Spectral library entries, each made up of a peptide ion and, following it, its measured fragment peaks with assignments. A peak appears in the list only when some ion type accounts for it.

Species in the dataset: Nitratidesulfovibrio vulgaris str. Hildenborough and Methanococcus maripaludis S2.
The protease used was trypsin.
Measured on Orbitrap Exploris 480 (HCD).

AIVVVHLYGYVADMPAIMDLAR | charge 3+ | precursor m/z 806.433
886.487, 1000 y(8)
136.076, 309 imm Y
1115.629, 284 b(10)
443.747, 252 y(8)(2+)
789.434, 227 y(7)
185.130, 191 b(2)
104.053, 185 imm M
718.395, 169 y(6)
952.573, 168 b(9)
157.134, 166 a(2)
605.309, 157 y(5)
1400.792, 145 b(13)
175.120, 136 y(1)
1132.569, 120 y(10)
1017.549, 111 y(9)
732.488, 106 b(7)
895.555, 96 b(8)
359.247, 89 y(3)
110.072, 83 imm H
284.200, 81 b(3)
286.144, 79 int(VAD)
Estimated probability: 99%

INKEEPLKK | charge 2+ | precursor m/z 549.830
493.288, 1000 y(8)(2+)
129.102, 915 y(1)-H2O
743.432, 741 y(6)
871.527, 724 y(7)
541.319, 484 p-NH3(2+)
436.267, 429 y(7)(2+)
485.351, 407 y(4)
147.113, 395 y(1)
985.570, 287 y(8)
484.774, 232 y(8)-NH3(2+)
275.208, 214 y(2)
130.086, 195 y(1)-NH3
228.134, 189 b(2)
952.549, 180 b(8)
725.419, 176 y(6)-H2O
339.241, 157 int(PLK)
824.453, 147 b(7)
243.146, 122 int(NK)
211.110, 95 b(2)-NH3
427.757, 85 y(7)-NH3(2+)
467.263, 75 b(4)-H2O
476.781, 72 b(8)(2+)
200.140, 69 a(2)
484.286, 56 y(8)-H2O(2+)
211.146, 51 int(PL)
356.234, 45 b(3)
183.151, 37 int(PL-CO)
Estimated probability: 99%

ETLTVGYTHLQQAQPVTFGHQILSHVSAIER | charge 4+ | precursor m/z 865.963
946.016, 1000 y(17)(2+)
973.511, 749 y(26)(3+) 13C
1040.217, 548 y(28)(3+) 13C
1006.534, 474 y(27)(3+) 13C
848.452, 395 y(15)(2+) 13C
973.176, 348 y(26)(3+)
326.172, 334 b(3)-H2O
427.220, 299 b(4)-H2O
213.088, 294 b(2)-H2O
847.954, 253 y(15)(2+)
1039.889, 232 y(28)(3+)
1006.203, 222 y(27)(3+)
231.098, 204 b(2)
1001.527, 201 y(18)-NH3(2+)
898.478, 194 y(8)
631.346, 186 y(17)(3+) 13C
1011.556, 181 y(9)
1045.576, 161 y(19)(2+)
1124.624, 148 y(10)
575.318, 146 y(5)
631.010, 138 y(17)(3+)
1077.579, 136 y(29)(3+)
526.287, 136 b(5)-H2O
136.076, 136 imm Y
110.071, 135 imm H
298.177, 128 int(PVT)
187.144, 120 int(TL-CO)
1252.699, 118 y(11)
797.418, 118 y(14)(2+)
695.387, 107 y(12)(2+)
215.140, 106 int(TL)
1109.603, 106 y(20)(2+)
897.486, 106 y(16)(2+)
101.071, 105 imm Q
120.081, 105 imm F
1173.623, 100 y(21)(2+)
937.499, 95 y(17)-NH3(2+)
1165.114, 95 y(21)-NH3(2+)
Estimated probability: 99%

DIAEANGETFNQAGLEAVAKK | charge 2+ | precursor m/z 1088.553
1080.048, 1000 p-NH3(2+)
300.157, 878 b(3)
346.246, 839 y(3)
1376.761, 837 y(13)
229.119, 837 b(2)
429.200, 826 b(4)
815.503, 802 y(8)
1128.644, 700 y(11)
201.125, 698 a(2)
886.541, 610 y(9)
516.353, 589 y(5)
974.997, 585 y(19)(2+) 13C
1275.712, 581 y(12)
201.088, 528 int(AE)
1562.826, 524 y(15)
874.459, 484 y(17)(2+)
500.237, 471 b(5)
645.395, 455 y(6)
974.499, 443 y(19)(2+)
129.103, 432 y(1)-H2O
275.209, 386 y(2)
272.125, 380 int(AEA)
445.316, 359 y(4)
1676.881, 350 y(16)
838.938, 313 y(16)(2+)
1014.609, 311 y(10)
938.979, 302 y(18)(2+)
671.304, 260 b(7)
200.140, 231 int(AK)
147.113, 209 y(1)
965.986, 193 y(19)-NH3(2+)
800.346, 189 b(8)
1747.916, 185 y(17)
1505.803, 181 y(14)
614.281, 168 b(6)
401.205, 157 a(4)
865.946, 147 y(17)-NH3(2+)
781.920, 138 y(15)(2+)
472.243, 137 a(5)
901.395, 133 b(9)
758.480, 133 y(7)
1031.041, 121 y(20)(2+)
654.273, 105 b(7)-NH3
482.227, 104 b(5)-H2O
883.387, 102 b(9)-H2O
929.971, 102 y(18)-H2O(2+)
386.167, 102 int(AEAN)
884.375, 101 b(9)-NH3
Estimated probability: 99%